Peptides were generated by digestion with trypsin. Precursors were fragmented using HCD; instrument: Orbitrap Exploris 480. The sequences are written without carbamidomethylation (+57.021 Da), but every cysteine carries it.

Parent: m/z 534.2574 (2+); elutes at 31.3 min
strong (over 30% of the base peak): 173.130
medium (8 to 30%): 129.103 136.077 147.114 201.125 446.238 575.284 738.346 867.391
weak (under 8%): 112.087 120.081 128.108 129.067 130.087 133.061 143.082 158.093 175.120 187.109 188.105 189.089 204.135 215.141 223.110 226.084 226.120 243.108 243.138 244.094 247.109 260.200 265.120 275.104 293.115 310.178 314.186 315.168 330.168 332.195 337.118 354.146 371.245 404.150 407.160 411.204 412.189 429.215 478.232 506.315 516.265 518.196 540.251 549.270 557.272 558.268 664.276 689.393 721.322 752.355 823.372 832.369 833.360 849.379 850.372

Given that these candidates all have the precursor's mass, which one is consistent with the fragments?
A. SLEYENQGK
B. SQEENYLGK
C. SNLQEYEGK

SLEYENQGK, option A. Totals of matched b and y ions: 9 for A, 2 for B and 3 for C.

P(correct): 99%
Fragment matches: 129.103 -> y1-H2O; 130.087 -> y1-NH3; 136.077 -> Imm-Y; 147.114 -> y1; 173.130 -> a2; 187.109 -> y2-NH3; 201.125 -> b2; 204.135 -> y2; 226.084 -> internal EN-H2O; 243.108 -> internal NQ; 244.094 -> internal EN; 265.120 -> internal EY-CO; 275.104 -> internal EY-H2O; 293.115 -> internal EY; 314.186 -> y3-H2O; 315.168 -> y3-NH3; 330.168 -> b3; 332.195 -> y3; 407.160 -> internal YEN; 429.215 -> y4-NH3; 446.238 -> y4; 557.272 -> y5-H2O; 575.284 -> y5; 721.322 -> y6-NH3; 738.346 -> y6; 849.379 -> y7-H2O; 850.372 -> y7-NH3; 867.391 -> y7